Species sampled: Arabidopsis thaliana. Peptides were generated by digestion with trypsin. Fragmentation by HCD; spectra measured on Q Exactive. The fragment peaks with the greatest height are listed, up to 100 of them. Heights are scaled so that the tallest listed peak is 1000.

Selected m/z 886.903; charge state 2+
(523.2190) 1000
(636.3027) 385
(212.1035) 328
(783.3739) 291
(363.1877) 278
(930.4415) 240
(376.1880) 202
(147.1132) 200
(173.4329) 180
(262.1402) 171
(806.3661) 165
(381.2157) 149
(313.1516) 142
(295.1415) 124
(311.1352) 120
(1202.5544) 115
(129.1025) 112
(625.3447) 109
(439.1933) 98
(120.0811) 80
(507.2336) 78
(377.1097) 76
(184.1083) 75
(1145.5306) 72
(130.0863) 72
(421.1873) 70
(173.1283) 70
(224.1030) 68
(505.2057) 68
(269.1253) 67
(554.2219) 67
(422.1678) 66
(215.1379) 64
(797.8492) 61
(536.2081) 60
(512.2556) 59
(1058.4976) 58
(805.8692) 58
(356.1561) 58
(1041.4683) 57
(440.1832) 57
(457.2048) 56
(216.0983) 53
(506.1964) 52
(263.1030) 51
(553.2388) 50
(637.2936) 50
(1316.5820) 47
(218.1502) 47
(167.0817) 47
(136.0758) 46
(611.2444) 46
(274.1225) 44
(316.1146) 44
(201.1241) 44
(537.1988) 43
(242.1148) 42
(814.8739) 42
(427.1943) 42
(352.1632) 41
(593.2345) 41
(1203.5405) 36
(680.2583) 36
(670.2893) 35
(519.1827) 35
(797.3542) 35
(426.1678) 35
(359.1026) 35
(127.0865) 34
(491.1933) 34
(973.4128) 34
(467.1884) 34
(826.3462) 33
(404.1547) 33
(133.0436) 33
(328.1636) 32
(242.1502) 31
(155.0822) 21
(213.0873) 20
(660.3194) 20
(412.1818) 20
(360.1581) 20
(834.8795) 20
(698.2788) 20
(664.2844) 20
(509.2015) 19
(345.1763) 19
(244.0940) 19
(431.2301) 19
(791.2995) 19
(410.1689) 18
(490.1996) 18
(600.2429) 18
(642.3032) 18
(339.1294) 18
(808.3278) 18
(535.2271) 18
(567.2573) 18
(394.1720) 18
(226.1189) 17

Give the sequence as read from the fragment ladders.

The precursor's neutral mass is 1771.791 Da, given m/z 886.903 and charge 2+.

Take water plus a proton (19.018) as the start and read the y series from the C-terminus:
y1 147.1132: +128.0954 = K
y2 262.1402: +115.0270 = D
y3 363.1877: +101.0475 = T
y4 523.2190: +160.0313 = C(+57.02)
y5 636.3027: +113.0837 = L/I
y6 783.3739: +147.0712 = F
y7 930.4415: +147.0676 = F
y8 1058.4976: +128.0561 = Q
y9 1145.5306: +87.0330 = S
y10 1202.5544: +57.0238 = G
From the final y ion to the whole peptide (MH+): 570.24 = a gap, left open

The b-ion series, read from the N-terminus, with a start of 1.007 (one proton):
b(n) 242.1148: +241.1075 = a gap, left open
b(n) 356.1561: +114.0413 = N
b(n) 457.2048: +101.0487 = T

Given the precursor mass, the b ion at 457.2048 and the y ion at 1202.5544 break bonds that are 114.05 apart: N

That gives (241.1075 Da)NTNGSQFFLC(cam)TDK; these steps do not settle the rest. Read L as L or I.

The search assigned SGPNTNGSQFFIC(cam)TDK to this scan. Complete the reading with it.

SGP weighs 241.106, for the gap of 241.1075.
Calculated mass 1771.784 Da; observed 1771.791 Da.

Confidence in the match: high
Explained peaks: 120.08 -> immonium F; 127.09 -> internal-GP-CO; 129.10 -> y1-H2O; 130.09 -> y1-NH3; 133.04 -> immonium C(cam); 147.11 -> y1; 155.08 -> internal-GP; 184.11 -> internal-PN-CO; 212.10 -> internal-PN; 216.10 -> internal-NT; 224.10 -> b3-H2O; 242.11 -> b3; 262.14 -> y2; 269.13 -> internal-GPN; 274.12 -> internal-IC(cam); 295.14 -> internal-PNT-H2O; 313.15 -> internal-PNT; 328.16 -> a4; 339.13 -> b4-NH3; 345.18 -> y3-H2O; 356.16 -> b4; 363.19 -> y3; 427.19 -> internal-PNTN; 439.19 -> b5-H2O; 440.18 -> b5-NH3; 457.20 -> b5; 490.20 -> internal-IC(cam)TD; 505.21 -> y4-H2O; 506.20 -> y4-NH3; 523.22 -> y4; 553.24 -> b6-H2O; 554.22 -> b6-NH3; 611.24 -> b7-NH3; 636.30 -> y5; 698.28 -> b8-NH3; 783.37 -> y6; 805.87 -> y14-H2O^2; 806.37 -> y14-NH3^2; 814.87 -> y14^2; 930.44 -> y7; 1041.47 -> y8-NH3; 1058.50 -> y8; 1145.53 -> y9; 1202.55 -> y10